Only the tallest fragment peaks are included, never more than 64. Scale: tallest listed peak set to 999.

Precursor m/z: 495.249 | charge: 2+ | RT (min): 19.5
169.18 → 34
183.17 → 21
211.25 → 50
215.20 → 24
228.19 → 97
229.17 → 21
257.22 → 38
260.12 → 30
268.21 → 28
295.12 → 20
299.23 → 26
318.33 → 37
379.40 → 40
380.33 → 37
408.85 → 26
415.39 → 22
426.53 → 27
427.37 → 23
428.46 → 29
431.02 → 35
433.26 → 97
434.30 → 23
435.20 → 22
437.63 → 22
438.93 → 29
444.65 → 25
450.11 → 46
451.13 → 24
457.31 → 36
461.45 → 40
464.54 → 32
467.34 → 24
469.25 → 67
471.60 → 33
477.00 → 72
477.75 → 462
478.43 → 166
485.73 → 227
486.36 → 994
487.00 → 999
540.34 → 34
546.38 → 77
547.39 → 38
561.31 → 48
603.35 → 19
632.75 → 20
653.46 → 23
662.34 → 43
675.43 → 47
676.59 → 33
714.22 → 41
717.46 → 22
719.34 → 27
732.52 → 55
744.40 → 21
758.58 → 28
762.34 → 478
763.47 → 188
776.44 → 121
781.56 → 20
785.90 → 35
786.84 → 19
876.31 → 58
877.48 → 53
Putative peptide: INSELDNGK, probability 0.99
Intensity explained: 39%
Cleavages seen: 5 of 8
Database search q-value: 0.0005
Protein's organism: Butyrivibrio fibrisolvens
Observed mass: 988.483 Da
Identified fragments:
* 211.25 = b2-NH3
* 228.19 = b2
* 318.33 = y3
* 433.26 = y4
* 434.30 = y4 iso1
* 486.36 = prec-H2O++
* 540.34 = b5-NH3
* 546.38 = y5
* 547.39 = y5 iso1
* 675.43 = y6
* 744.40 = y7-H2O
* 762.34 = y7
* 763.47 = y7 iso1

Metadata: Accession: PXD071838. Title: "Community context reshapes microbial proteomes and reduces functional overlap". Enzyme: trypsin. The method of fragmentation was CID. Expect fragment mass errors of up to 0.5 m/z.